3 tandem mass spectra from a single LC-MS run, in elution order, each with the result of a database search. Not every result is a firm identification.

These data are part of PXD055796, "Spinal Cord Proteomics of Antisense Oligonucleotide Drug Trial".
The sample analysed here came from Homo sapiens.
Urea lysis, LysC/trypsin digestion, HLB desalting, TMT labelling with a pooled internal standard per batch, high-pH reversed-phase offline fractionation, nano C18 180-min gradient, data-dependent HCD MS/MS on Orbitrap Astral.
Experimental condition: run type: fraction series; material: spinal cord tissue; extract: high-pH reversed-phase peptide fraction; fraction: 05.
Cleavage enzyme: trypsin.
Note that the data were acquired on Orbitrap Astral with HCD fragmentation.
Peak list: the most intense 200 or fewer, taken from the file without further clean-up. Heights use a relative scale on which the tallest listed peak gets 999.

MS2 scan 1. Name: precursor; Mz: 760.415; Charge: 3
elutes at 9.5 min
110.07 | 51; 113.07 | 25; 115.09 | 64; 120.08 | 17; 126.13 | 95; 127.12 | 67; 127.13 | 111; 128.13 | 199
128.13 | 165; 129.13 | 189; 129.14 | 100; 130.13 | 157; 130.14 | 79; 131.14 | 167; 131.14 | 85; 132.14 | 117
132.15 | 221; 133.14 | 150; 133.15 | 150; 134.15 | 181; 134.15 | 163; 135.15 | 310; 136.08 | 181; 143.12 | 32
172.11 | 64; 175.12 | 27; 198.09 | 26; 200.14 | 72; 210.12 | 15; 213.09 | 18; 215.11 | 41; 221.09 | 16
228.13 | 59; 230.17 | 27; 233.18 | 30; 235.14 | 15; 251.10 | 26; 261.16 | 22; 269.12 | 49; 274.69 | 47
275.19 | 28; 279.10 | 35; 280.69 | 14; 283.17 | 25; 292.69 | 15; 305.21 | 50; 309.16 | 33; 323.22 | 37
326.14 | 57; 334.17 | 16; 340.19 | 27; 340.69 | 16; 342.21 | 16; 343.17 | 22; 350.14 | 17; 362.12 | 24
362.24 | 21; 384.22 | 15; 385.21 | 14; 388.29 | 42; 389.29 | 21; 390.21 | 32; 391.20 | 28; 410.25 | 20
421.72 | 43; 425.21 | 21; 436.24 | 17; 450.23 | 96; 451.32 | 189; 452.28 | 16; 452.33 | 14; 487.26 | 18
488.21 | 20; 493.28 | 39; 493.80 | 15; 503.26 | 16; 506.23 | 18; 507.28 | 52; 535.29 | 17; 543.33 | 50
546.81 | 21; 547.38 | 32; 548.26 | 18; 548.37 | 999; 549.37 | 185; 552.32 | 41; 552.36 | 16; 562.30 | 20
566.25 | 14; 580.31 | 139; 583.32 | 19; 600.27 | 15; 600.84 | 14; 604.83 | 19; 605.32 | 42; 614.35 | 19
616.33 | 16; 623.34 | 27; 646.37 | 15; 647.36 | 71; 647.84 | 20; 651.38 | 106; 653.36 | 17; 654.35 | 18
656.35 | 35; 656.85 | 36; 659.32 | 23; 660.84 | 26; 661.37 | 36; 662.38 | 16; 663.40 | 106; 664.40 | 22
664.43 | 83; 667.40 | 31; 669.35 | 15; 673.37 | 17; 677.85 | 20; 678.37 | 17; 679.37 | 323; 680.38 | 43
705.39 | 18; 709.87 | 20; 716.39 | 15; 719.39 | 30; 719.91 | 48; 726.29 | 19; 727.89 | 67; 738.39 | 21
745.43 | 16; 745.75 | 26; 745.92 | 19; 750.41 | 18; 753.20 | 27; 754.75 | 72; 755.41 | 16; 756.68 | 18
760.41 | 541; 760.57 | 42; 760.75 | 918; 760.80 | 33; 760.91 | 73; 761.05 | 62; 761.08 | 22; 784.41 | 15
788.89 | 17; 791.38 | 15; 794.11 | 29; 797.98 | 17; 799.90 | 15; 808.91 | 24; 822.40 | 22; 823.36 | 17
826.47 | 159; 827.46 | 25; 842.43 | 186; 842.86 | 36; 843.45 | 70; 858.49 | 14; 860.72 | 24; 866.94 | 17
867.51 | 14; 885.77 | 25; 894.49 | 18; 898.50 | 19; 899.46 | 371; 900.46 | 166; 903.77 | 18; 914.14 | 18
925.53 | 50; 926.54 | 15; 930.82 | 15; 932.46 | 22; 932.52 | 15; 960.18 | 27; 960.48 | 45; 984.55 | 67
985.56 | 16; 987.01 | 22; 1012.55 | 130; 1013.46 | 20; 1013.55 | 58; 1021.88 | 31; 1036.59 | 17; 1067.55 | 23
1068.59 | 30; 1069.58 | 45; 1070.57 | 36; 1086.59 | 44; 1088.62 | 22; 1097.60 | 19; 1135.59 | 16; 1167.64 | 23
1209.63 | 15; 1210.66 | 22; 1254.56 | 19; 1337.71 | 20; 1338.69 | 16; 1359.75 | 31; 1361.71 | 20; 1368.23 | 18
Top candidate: (tmtpro)-GMSVYGLGRQ(deam)VYDPK(tmtpro)
Est. probability: 90%
Explained peaks:
  126.13 reporter
  127.12 reporter
  127.13 reporter
  128.13 reporter
  128.13 reporter
  129.13 reporter
  129.14 reporter
  130.13 reporter
  130.14 reporter
  131.14 reporter
  131.14 reporter
  132.14 reporter
  132.15 reporter
  133.14 reporter
  133.15 reporter
  134.15 reporter
  134.15 reporter
  135.15 reporter
  136.08 immonium Y
  213.09 int. DP
  221.09 int. YG
  228.13 int. GLG
  251.10 int. YD-CO
  274.69 y2++
  275.19 y2++ M+1
  279.10 int. YD
  305.21 tag ion
  334.17 int. YGL
  343.17 int. GRQ(deam)
  362.24 b1
  391.20 int. YGLG
  451.32 y1
  452.33 y1 M+1
  493.28 b2
  548.37 y2
  549.37 y2 M+1
  552.32 a3
  562.30 b3-H2O
  580.31 b3
  604.83 b9-NH3++
  646.37 y3-NH3
  651.38 a4
  661.37 b4-H2O
  663.40 y3
  664.40 y3 M+1
  669.35 b10-NH3++
  677.85 b10++
  679.37 b4
  680.38 b4 M+1
  754.75 precursor-NH3+++
  760.41 precursor+++
  760.75 precursor+++ M+1
  826.47 y4
  842.43 b5
  899.46 b6
  900.46 b6 M+1
  925.53 y5
  926.54 y5 M+1
  984.55 a7
  1012.55 b7
  1013.55 b7 M+1
  1069.58 b8

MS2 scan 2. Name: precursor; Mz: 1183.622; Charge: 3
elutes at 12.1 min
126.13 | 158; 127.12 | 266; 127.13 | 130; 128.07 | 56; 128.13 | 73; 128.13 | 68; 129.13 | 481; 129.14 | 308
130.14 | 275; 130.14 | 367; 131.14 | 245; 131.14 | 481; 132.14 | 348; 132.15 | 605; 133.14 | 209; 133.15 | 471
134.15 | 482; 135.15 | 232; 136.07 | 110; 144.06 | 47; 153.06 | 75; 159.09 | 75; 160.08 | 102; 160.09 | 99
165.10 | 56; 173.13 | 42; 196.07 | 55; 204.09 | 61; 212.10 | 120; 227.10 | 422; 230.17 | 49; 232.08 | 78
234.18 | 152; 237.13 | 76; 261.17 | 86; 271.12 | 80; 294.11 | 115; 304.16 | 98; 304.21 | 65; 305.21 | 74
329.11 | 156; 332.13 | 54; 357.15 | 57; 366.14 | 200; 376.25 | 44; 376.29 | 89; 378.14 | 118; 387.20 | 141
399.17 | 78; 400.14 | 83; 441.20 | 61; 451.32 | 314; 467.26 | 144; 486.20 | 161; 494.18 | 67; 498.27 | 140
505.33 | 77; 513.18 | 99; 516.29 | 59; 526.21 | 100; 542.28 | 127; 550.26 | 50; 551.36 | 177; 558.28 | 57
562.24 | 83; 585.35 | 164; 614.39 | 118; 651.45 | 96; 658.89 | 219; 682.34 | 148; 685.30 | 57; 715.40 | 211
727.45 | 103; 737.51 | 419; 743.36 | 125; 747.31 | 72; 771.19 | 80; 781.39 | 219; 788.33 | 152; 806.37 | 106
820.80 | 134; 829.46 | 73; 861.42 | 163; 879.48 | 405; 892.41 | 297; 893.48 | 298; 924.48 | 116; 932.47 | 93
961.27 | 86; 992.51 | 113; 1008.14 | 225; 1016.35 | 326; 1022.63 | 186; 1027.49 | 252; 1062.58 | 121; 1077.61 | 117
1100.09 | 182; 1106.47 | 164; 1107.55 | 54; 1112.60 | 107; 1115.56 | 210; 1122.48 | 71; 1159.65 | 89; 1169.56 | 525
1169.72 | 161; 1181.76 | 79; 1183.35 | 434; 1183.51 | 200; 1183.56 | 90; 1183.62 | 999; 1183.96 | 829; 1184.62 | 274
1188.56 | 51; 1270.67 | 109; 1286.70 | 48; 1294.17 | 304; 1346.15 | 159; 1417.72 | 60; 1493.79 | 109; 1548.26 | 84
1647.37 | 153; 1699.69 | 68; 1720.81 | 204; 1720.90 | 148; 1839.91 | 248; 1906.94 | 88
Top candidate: (tmtpro)-K(tmtpro)PGMFFNPEESELDLTYGN(deam)RYK(tmtpro)
Est. probability: 60%
Also possible: (tmtpro)-K(tmtpro)PGMFFNPEESELDLTYGNRYK(tmtpro) at M+1, 5%
A deamidated peptide is hard to tell from a heavier isotope of the unmodified one.
Explained peaks (best match):
  126.13 reporter
  127.12 reporter
  127.13 reporter
  128.13 reporter
  128.13 reporter
  129.13 reporter
  129.14 reporter
  130.14 reporter
  130.14 reporter
  131.14 reporter
  131.14 reporter
  132.14 reporter
  132.15 reporter
  133.14 reporter
  133.15 reporter
  134.15 reporter
  135.15 reporter
  136.07 immonium Y
  305.21 tag ion
  451.32 y1
  585.35 b5++
  614.39 y2
  658.89 b6++
  737.51 b1
  893.48 b10++
  992.51 b12-H2O++
  1022.63 b4
  1115.56 b14++
  1169.72 b5
  1417.72 y9-NH3

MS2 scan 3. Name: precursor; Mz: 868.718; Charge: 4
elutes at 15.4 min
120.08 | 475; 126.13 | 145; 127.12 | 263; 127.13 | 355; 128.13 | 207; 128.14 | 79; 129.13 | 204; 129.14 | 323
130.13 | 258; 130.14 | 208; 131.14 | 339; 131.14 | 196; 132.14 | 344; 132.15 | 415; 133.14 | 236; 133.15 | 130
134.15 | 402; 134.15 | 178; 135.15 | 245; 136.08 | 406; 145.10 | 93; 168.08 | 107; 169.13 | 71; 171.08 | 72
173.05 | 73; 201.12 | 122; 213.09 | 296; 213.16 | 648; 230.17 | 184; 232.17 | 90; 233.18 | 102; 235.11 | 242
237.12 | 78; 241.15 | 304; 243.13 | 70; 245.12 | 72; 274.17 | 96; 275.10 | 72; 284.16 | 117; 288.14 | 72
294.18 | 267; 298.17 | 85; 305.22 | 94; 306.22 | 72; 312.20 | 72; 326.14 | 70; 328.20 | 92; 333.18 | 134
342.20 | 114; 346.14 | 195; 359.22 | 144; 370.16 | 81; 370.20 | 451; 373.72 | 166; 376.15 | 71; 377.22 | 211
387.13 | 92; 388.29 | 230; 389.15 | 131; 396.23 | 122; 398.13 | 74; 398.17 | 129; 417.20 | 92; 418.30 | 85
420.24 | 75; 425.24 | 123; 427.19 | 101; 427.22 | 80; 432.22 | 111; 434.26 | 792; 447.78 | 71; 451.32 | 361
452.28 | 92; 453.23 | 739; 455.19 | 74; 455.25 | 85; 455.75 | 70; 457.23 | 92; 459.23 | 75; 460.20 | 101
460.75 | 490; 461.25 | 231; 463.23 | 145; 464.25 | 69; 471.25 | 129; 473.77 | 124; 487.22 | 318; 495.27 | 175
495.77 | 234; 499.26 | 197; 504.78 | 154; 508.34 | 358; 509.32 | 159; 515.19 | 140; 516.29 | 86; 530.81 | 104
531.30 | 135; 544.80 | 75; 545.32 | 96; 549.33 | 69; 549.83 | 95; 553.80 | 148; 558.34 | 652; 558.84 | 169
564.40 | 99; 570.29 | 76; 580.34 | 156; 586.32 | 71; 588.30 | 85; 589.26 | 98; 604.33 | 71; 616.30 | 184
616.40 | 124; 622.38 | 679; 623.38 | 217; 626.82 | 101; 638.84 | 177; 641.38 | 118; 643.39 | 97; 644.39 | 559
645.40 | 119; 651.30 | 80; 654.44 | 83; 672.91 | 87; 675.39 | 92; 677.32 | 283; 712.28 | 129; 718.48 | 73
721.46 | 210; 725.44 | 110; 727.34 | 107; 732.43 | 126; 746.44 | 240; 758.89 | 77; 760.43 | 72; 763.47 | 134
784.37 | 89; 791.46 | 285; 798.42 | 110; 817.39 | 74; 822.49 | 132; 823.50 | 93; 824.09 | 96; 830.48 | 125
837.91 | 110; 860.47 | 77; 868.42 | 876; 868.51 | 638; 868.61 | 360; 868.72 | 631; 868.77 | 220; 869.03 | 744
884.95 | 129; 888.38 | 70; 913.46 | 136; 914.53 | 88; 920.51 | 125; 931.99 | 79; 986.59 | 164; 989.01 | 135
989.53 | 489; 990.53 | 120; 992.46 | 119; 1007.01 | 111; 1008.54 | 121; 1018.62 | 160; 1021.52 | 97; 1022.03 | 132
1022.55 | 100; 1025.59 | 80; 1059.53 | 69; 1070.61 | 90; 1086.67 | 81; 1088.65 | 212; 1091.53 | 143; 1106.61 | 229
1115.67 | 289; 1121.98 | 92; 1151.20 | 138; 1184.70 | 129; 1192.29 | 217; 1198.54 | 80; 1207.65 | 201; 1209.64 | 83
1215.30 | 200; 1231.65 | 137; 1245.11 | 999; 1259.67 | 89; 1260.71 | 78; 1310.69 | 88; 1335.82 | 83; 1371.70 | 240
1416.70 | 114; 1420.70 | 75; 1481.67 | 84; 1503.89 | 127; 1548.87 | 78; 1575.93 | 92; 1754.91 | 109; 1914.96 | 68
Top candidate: (tmtpro)-EPLFESVTSLDSFGNLEVSPPVTVNGK(tmtpro) at M+1
Est. probability: 98%
Explained peaks:
  120.08 immonium F
  126.13 reporter
  127.12 reporter
  127.13 reporter
  128.13 reporter
  128.14 reporter
  129.13 reporter
  129.14 reporter
  130.13 reporter
  130.14 reporter
  131.14 reporter
  131.14 reporter
  132.14 reporter
  132.15 reporter
  133.14 reporter
  133.15 reporter
  134.15 reporter
  134.15 reporter
  135.15 reporter
  284.16 int. VSP
  294.18 int. PPV
  298.17 int. PVT
  342.20 int. LEV
  417.20 int. ESVT
  432.22 int. FGNL
  434.26 b1
  451.32 y1
  452.28 y6-H2O++
  508.34 y2
  531.30 b2
  549.33 y8-H2O++
  549.83 y8-NH3++
  558.34 y8++
  558.84 y8++ M+1
  616.40 a3
  622.38 y3
  623.38 y3 M+1
  644.39 b3
  645.40 b3 M+1
  721.46 y4
  763.47 a4
  791.46 b4
  822.49 y5
  823.50 y5 M+1
  920.51 b5
  989.53 b6-H2O
  990.53 b6-H2O M+1
  1018.62 y7
  1106.61 b7
  1115.67 y8
  1184.70 y9-H2O
  1207.65 b8